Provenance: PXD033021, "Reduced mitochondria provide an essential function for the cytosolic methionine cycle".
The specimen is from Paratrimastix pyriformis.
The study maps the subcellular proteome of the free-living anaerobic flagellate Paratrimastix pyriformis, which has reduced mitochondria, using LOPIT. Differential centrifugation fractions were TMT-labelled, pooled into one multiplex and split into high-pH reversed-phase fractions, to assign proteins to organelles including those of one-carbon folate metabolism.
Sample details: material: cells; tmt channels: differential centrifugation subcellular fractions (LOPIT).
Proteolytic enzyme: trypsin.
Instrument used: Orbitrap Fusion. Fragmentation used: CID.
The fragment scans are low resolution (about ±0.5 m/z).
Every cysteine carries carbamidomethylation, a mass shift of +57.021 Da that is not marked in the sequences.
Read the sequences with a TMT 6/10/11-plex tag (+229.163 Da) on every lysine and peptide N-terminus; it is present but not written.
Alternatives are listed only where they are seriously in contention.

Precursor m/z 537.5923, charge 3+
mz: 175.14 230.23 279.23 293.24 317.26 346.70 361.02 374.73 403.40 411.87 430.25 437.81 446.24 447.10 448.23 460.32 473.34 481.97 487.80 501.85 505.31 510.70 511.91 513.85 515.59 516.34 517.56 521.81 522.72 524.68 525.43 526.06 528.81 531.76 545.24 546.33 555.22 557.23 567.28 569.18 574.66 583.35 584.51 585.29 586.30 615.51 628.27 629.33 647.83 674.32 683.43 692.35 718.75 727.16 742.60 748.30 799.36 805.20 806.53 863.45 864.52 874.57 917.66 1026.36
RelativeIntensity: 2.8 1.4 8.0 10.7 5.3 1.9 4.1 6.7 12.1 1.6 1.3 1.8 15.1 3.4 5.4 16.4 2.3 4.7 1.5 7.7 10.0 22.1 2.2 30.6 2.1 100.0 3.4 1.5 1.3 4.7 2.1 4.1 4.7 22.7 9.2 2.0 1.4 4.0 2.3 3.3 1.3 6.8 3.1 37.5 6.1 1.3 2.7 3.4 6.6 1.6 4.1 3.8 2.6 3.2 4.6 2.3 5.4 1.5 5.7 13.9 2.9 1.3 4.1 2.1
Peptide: MSHYGNM(ox)VEAAR (confidence 99%)
Precursor error: +0.4 ppm; Bond coverage: 10 of 11; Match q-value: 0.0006; Neutral mass: 1609.755 Da; Order taken from the database: M1-S2
What each peak is: 175.14 is y1 | 317.26 is y3 | 446.24 is y4 | 545.24 is y5 | 692.35 is y6 | 806.53 is y7 | 863.45 is y8 | 513.85 is y9^2 | 448.23 is b2 | 585.29 is b3 | 293.24 is b3^2 | 748.30 is b4 | 374.73 is b4^2 | 403.40 is b5^2 | 460.32 is b6^2 | 583.35 is b8^2 | 647.83 is b9^2 | 683.43 is b10^2 | 718.75 is b11^2 | 567.28 is b3-H2O | 557.23 is a3 | 531.76 is prec-H2O^3 | 447.10 is y4 iso1 | 546.33 is y5 iso1 | 586.30 is b3 iso1 | 864.52 is y8 iso1